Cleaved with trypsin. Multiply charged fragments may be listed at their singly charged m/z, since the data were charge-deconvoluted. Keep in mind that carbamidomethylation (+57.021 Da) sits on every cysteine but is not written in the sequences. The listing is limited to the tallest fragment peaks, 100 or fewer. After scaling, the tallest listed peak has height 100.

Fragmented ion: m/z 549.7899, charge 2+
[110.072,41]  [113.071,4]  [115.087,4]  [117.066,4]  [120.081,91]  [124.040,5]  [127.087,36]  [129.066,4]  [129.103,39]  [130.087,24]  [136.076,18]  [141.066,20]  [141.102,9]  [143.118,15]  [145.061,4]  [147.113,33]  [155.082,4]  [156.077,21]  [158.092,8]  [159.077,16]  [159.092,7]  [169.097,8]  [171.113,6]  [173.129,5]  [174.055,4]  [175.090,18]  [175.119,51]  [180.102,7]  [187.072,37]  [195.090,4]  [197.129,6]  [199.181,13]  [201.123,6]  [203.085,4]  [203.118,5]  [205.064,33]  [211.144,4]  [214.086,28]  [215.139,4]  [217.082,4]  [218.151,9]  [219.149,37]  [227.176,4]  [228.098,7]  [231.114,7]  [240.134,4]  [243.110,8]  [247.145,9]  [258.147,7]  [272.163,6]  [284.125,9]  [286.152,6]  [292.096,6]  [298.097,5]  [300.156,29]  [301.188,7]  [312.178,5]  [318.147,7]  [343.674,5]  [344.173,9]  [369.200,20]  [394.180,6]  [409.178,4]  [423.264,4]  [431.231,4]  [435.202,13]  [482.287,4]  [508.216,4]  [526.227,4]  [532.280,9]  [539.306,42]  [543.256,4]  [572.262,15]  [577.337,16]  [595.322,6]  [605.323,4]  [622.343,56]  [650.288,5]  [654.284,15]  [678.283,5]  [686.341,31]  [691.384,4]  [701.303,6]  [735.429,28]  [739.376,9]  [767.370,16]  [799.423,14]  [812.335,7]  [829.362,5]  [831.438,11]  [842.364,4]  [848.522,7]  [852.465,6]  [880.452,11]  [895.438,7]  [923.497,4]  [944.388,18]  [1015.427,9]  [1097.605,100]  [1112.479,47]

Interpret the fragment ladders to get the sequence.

Precursor: m/z 549.7899; charge: 2+; neutral mass: 1097.565 Da.

For the y series, read from the C-terminus and start from water plus a proton (19.018):
y1 175.119: +156.101 = R
y2 312.178: +137.059 = H
y3 369.200: +57.022 = G
y4 482.287: +113.087 = L/I
y5 539.306: +57.019 = G
y6 686.341: +147.035 = M(+15.99)
y7 799.423: +113.082 = L/I
Beyond the last y ion, up to the whole peptide (MH+): 299.15 = a gap that could be L/I + W

The b series goes from the N-terminus, and its starting value is a proton (1.007):
b 187.072: +186.065 = a gap that could be W, or A + D, or E + G
b 300.156: +113.084 = L/I

The steps fix [186.065]LLM[+15.9949]GLGHR, where a mass stands for residues that they leave open. Mass does not tell L from I, so L stands for either.

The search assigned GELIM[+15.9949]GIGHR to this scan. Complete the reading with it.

186.065 Da is GE, whose residues add up to 186.064.
Total: 1097.565 Da calculated, 1097.565 Da from the precursor.

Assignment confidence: near certain
Peak labels:
mz,ion
110.072,immonium H
158.092,y1-NH3+
159.077,a2+
175.119,y1+
187.072,b2+
272.163,a3+
300.156,b3+
312.178,y2+
318.147,int. IM[+15.9949]G
343.674,y6++
369.200,y3+
431.231,int. LIM[+15.9949]G
482.287,y4+
539.306,y5+
622.343,y6-CH4SO+
686.341,y6+
735.429,y7-CH4SO+
799.423,y7+